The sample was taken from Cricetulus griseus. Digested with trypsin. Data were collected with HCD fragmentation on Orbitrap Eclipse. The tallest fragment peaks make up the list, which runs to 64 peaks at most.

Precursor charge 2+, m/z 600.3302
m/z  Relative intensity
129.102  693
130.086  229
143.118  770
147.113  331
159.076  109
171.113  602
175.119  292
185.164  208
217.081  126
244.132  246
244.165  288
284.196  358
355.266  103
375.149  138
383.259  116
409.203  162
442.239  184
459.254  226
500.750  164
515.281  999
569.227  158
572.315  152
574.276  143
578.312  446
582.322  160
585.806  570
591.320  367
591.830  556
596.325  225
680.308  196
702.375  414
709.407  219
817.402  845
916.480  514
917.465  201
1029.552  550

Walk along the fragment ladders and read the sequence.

The precursor ion at m/z 600.3302 carries charge 2+, so its neutral mass is 1198.646 Da.

The y ions, taken from the C-terminus, build up from water plus a proton (19.018):
y1 147.113: +128.095 = K
y2 244.165: +97.052 = P
y4 459.254: +215.089 = perhaps N + T, or Q + S (order unknown)
y5 574.276: +115.022 = D
y6 702.375: +128.099 = K
y7 817.402: +115.027 = D
y8 916.480: +99.078 = V
y9 1029.552: +113.072 = L/I
From the final y ion to the whole peptide (MH+): 170.10 = perhaps A + V, or G + L/I (order unknown)

b series, N-terminal end first, starting from the mass of a proton (1.007):
b2 171.113: +170.106 = perhaps A + V, or G + L/I (order unknown)
b3 284.196: +113.083 = L/I
b4 383.259: +99.063 = V

Reading, N- to C-terminus: [170.106]LVDKD[215.089]PK (unresolved stretches are given as masses). Read L as L or I.

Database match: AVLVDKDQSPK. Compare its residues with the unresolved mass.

AV accounts for the 170.106 gap (calc. 170.106).
QS accounts for the 215.089 gap (calc. 215.091).
The peptide's calculated mass is 1198.656 Da.

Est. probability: 0.99
Marked peaks:
129.102  y(1)-H2O
130.086  y(1)-NH3
143.118  a(2)
147.113  y(1)
171.113  b(2)
244.165  y(2)
284.196  b(3)
355.266  a(4)
383.259  b(4)
409.203  y(7)²⁺
459.254  y(4)
515.281  y(9)²⁺
574.276  y(5)
591.320  precursor-H2O²⁺
702.375  y(6)
817.402  y(7)
916.480  y(8)
1029.552  y(9)